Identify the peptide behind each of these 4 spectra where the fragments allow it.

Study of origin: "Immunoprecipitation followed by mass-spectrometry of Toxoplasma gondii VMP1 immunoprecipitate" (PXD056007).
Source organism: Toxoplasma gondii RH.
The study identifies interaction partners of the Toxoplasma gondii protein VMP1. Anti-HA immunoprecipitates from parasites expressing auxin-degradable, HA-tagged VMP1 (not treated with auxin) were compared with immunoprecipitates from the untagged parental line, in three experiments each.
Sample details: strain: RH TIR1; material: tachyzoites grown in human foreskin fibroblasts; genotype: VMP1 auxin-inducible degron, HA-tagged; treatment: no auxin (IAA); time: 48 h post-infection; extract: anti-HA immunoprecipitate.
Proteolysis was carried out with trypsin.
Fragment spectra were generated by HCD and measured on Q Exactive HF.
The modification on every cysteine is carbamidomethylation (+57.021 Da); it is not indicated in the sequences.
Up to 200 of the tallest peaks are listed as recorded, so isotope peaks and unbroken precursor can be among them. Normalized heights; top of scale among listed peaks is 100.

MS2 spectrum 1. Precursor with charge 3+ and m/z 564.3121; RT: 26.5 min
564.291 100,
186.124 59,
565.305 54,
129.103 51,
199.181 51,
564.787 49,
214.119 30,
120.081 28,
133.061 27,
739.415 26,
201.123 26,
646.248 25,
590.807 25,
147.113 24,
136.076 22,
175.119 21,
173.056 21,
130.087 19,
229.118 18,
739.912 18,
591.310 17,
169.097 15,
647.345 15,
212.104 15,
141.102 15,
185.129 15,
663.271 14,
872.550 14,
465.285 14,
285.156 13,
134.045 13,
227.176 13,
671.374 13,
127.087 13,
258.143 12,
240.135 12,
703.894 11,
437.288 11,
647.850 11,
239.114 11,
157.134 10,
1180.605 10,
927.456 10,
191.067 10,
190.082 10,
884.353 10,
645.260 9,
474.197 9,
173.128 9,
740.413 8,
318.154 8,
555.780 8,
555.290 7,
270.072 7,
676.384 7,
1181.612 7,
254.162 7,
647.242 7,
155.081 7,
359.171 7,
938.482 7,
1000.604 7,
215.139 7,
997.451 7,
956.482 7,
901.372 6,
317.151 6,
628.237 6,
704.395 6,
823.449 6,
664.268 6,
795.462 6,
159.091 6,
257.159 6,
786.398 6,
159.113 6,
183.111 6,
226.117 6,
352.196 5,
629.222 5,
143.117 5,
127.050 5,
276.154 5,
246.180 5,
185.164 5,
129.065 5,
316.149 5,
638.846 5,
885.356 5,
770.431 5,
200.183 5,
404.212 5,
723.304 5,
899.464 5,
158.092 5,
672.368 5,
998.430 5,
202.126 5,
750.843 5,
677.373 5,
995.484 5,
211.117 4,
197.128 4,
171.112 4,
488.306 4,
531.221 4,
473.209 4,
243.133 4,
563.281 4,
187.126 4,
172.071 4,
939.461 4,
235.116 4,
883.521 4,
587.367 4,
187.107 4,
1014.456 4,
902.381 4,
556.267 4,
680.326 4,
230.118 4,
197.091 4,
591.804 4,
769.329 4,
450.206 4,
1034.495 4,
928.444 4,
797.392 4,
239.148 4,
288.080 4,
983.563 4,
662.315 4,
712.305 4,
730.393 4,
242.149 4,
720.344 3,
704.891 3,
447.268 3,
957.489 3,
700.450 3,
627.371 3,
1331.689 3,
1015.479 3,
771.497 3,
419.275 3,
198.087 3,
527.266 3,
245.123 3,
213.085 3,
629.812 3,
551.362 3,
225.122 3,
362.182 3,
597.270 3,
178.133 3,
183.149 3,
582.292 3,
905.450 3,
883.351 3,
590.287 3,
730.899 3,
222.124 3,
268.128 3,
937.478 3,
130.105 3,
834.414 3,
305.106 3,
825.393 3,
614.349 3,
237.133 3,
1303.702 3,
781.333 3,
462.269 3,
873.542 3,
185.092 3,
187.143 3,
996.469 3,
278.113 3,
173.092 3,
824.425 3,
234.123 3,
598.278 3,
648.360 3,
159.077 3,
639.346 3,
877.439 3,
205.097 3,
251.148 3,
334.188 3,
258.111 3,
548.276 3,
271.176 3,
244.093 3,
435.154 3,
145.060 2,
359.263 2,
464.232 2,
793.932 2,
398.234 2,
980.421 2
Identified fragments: [(129.103, "y1-H2O"), (130.087, "y1-NH3"), (130.105, "y1-H2O 13C"), (147.113, "y1"), (186.124, "a2"), (187.126, "a2 13C"), (197.091, "b2-NH3"), (214.119, "b2"), (257.159, "a3"), (258.111, "GAE internal"), (258.143, "y2-H2O"), (268.128, "b3-NH3"), (276.154, "y2"), (285.156, "b3"), (398.234, "b4"), (404.212, "y4"), (464.232, "y10^2+"), (582.292, "y12-NH3^2+"), (590.807, "y12^2+"), (591.310, "y12^2+ 13C"), (638.846, "y13-NH3^2+"), (639.346, "y13-NH3^2+ 13C"), (647.345, "y13^2+"), (647.850, "y13^2+ 13C"), (703.894, "y14^2+"), (704.395, "y14^2+ 13C"), (704.891, "y14^2+ 13C2"), (730.393, "y15-H2O^2+"), (730.899, "y15-H2O^2+ 13C"), (739.415, "y15^2+"), (739.912, "y15^2+ 13C"), (740.413, "y15^2+ 13C2"), (927.456, "y10"), (1180.605, "y12"), (1181.612, "y12 13C")]
Candidate: NVAILPRPPGSGQGAEK
Reliability: 99%
Error: -1.0 ppm
Intensity explained: 26%
Measured neutral mass: 1689.914 Da
Termini: one end was not made by the enzyme

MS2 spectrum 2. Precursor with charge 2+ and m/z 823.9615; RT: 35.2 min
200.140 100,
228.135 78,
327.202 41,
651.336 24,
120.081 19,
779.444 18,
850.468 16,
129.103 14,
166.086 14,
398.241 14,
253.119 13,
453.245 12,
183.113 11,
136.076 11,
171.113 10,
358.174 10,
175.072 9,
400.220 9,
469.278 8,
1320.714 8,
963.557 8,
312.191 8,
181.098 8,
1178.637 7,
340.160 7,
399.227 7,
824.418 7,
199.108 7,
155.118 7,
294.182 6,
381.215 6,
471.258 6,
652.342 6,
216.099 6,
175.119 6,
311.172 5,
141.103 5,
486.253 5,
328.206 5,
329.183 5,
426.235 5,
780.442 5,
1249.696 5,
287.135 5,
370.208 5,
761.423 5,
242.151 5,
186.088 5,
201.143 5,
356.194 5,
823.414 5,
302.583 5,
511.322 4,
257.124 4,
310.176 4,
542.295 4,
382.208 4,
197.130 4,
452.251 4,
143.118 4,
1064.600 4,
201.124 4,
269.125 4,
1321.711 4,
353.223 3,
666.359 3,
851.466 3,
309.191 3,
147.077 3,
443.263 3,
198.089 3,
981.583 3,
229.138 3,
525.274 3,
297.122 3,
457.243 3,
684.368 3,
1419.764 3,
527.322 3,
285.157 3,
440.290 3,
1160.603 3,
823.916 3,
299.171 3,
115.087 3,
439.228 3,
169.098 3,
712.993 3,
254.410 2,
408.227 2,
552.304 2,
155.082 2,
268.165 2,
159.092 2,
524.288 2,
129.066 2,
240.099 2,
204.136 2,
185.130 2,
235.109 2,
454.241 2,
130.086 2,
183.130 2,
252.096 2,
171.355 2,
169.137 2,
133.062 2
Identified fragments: [(120.081, "imm F"), (143.118, "VA-CO internal"), (147.077, "SS-CO internal"), (166.086, "y1"), (171.113, "VA internal"), (175.072, "SS internal"), (181.098, "PT-H2O internal"), (183.113, "IS-H2O internal"), (185.130, "IA internal"), (186.088, "AN internal"), (198.089, "NT-H2O internal"), (199.108, "PT internal"), (200.140, "a2"), (201.124, "IS internal"), (201.143, "a2 13C"), (216.099, "NT internal"), (228.135, "b2"), (229.138, "b2 13C"), (235.109, "y2-H2O"), (242.151, "VAA internal"), (253.119, "y2"), (257.124, "AAN internal"), (269.125, "ANT-H2O internal"), (287.135, "ANT internal"), (294.182, "PTI-H2O internal"), (309.191, "b3-H2O"), (310.176, "b3-NH3"), (311.172, "NTI-H2O internal"), (312.191, "PTI internal"), (327.202, "b3"), (328.206, "b3 13C"), (329.183, "NTI internal"), (356.194, "VAAN internal"), (358.174, "AANT internal"), (381.215, "b4-NH3"), (398.241, "b4"), (399.227, "PTIS internal"), (400.220, "ANTI internal"), (440.290, "KPTI internal"), (452.251, "b5-NH3"), (469.278, "b5"), (486.253, "PTISS internal"), (524.288, "y10-NH3^2+"), (651.336, "y6"), (652.342, "y6 13C"), (666.359, "b7-H2O"), (684.368, "b7"), (761.423, "y7-H2O"), (850.468, "y8"), (851.466, "y8 13C"), (963.557, "y9"), (1064.600, "y10"), (1178.637, "y11"), (1320.714, "y13"), (1321.711, "y13 13C")]
Candidate: NIVAANTIAKPTISSF
Reliability: 99%
Error: +2.7 ppm
Intensity explained: 72%
Measured neutral mass: 1645.908 Da
Termini: one end was not made by the enzyme

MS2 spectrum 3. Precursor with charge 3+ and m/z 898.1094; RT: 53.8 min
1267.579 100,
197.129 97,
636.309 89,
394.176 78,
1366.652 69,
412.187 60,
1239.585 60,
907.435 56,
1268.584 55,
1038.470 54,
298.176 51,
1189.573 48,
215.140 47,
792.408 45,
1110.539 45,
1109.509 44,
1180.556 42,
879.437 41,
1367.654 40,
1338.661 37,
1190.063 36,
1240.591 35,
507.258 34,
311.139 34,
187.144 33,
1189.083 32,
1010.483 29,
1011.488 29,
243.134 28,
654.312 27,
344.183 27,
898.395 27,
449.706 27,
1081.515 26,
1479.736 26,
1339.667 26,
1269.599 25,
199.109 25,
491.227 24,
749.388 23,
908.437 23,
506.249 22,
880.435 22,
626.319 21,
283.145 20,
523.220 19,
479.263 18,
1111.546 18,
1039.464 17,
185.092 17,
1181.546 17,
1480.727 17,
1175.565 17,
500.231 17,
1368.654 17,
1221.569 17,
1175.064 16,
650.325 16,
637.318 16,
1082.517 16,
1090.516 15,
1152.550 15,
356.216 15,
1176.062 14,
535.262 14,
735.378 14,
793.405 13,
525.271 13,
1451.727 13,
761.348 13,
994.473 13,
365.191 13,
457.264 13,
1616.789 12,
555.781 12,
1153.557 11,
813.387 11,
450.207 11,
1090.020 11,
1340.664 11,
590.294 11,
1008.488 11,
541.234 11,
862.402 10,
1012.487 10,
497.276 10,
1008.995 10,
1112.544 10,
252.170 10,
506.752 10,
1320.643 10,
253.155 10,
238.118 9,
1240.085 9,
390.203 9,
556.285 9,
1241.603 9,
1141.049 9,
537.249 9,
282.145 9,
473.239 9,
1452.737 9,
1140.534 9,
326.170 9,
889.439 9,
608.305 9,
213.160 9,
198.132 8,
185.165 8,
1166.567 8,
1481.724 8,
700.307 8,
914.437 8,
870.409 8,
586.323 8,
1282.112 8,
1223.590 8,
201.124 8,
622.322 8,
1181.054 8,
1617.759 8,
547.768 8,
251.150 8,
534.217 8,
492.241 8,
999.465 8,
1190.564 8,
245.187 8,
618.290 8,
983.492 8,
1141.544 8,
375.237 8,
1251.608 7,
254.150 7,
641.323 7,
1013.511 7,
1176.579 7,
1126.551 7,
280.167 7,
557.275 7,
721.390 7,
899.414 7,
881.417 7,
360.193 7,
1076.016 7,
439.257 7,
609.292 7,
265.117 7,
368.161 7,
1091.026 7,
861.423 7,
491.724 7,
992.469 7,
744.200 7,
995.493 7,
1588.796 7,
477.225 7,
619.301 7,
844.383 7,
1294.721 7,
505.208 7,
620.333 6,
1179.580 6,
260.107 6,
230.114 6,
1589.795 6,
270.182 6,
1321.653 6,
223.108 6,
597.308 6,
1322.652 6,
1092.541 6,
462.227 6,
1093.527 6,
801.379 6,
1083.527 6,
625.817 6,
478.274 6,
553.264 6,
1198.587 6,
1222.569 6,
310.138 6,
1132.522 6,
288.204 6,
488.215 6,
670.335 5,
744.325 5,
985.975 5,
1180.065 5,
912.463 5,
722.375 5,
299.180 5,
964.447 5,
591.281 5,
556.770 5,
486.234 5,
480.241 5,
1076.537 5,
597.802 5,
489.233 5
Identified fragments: [(185.165, "LV-CO internal"), (187.144, "a2"), (197.129, "b2-H2O"), (198.132, "b2-H2O 13C"), (199.109, "TP internal"), (201.124, "VT internal"), (213.160, "LV internal"), (215.140, "b2"), (230.114, "SAA internal"), (251.150, "HL internal"), (265.117, "TY internal"), (288.204, "y2"), (298.176, "b3-H2O"), (299.180, "b3-H2O 13C"), (365.191, "LNH internal"), (375.237, "y3"), (534.217, "PTYGD internal"), (535.262, "y4"), (636.309, "y5"), (637.318, "y5 13C"), (735.378, "y6"), (792.408, "y7"), (793.405, "y7 13C"), (907.435, "y8"), (908.437, "y8 13C"), (1008.488, "y19^2+"), (1008.995, "y19^2+ 13C"), (1038.470, "y9"), (1076.537, "b10"), (1081.515, "y20-NH3^2+"), (1090.020, "y20^2+"), (1090.516, "y20^2+ 13C"), (1091.026, "y20^2+ 13C2"), (1109.509, "y10"), (1140.534, "y21^2+"), (1180.065, "y22-H2O^2+"), (1180.556, "y11"), (1189.083, "y22^2+"), (1239.585, "y23^2+"), (1240.085, "y23^2+ 13C"), (1267.579, "y12"), (1268.584, "y12 13C"), (1366.652, "y13"), (1367.654, "y13 13C"), (1368.654, "y13 13C2"), (1479.736, "y14"), (1480.727, "y14 13C"), (1481.724, "y14 13C2"), (1616.789, "y15")]
Candidate: LTTPTYGDLNHLVSAAMS(fo)GVTCSLR
Reliability: 55%
Not ruled out: LTTPTYGDLNHLVS(fo)AAMSGVTCSLR (25%)
The doubt is over which residue is modified.
Measured neutral mass: 2691.306 Da

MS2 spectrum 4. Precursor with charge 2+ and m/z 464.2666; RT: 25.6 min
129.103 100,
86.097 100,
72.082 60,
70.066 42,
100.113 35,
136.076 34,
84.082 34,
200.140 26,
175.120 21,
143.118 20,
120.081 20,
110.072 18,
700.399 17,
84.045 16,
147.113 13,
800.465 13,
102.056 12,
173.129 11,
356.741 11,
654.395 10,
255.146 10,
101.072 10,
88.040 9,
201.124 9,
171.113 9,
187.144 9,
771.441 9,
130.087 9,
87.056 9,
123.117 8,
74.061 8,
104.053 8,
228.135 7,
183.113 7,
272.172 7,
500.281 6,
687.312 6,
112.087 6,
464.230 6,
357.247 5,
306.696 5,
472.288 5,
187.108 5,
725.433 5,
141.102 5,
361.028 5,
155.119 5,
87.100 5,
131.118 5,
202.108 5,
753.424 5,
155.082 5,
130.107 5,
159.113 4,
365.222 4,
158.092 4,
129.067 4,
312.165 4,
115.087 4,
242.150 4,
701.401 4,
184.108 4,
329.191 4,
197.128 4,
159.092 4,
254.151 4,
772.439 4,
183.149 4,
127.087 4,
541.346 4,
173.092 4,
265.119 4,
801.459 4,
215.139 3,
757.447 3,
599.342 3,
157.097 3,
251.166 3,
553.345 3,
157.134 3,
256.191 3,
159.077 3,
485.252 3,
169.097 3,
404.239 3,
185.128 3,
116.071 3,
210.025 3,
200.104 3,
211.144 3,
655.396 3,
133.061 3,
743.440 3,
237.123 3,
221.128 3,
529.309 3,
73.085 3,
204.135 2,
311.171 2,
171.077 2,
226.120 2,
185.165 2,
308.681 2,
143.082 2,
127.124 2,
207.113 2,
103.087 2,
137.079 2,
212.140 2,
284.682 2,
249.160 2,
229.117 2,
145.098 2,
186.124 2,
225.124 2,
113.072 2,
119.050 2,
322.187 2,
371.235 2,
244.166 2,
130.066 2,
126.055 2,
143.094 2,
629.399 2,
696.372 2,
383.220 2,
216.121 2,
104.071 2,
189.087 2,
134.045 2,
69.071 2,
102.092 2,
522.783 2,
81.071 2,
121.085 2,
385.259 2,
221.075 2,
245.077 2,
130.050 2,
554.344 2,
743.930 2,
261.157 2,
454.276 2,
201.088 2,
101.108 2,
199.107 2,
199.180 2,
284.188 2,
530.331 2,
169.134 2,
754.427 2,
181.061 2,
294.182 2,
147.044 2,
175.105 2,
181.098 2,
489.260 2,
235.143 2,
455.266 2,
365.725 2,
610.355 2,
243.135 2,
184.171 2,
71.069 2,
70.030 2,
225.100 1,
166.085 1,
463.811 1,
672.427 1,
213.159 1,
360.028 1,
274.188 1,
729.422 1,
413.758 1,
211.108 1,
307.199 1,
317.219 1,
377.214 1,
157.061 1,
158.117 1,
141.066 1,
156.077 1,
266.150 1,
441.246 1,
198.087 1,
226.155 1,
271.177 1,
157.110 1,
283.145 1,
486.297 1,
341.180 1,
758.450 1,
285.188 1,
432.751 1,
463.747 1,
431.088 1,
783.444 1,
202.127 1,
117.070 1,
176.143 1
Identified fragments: [(70.066, "imm P"), (71.069, "imm P 13C"), (72.082, "imm V"), (73.085, "imm V 13C"), (74.061, "imm T"), (86.097, "imm L/I"), (87.100, "imm L/I 13C"), (112.087, "imm R-NH3"), (129.103, "a2"), (143.118, "VA-CO internal"), (145.098, "AT-CO internal"), (155.082, "AT-H2O internal"), (157.097, "b2"), (157.110, "y1-H2O"), (158.092, "y1-NH3"), (171.113, "VA internal"), (173.092, "AT internal"), (173.129, "TV-CO internal"), (175.120, "y1"), (183.113, "TV-H2O internal"), (183.149, "LP-CO internal"), (200.140, "a3"), (201.124, "TV internal"), (202.127, "TV internal 13C"), (211.108, "S(fo)L-H2O internal"), (211.144, "LP internal"), (228.135, "b3"), (229.117, "S(fo)L internal"), (255.146, "y2-NH3"), (272.172, "y2"), (311.171, "b4-H2O"), (377.214, "y7-H2O^2+"), (385.259, "y3"), (455.266, "parent-H2O^2+"), (500.281, "y4"), (700.399, "y6"), (701.401, "y6 13C"), (753.424, "b8"), (754.427, "b8 13C"), (771.441, "y7"), (772.439, "y7 13C")]
Candidate: GVATVS(fo)LPR
Reliability: 40%
Not ruled out: GVAT(fo)VSLPR (10%)
The doubt is over which residue is modified.
Measured neutral mass: 926.519 Da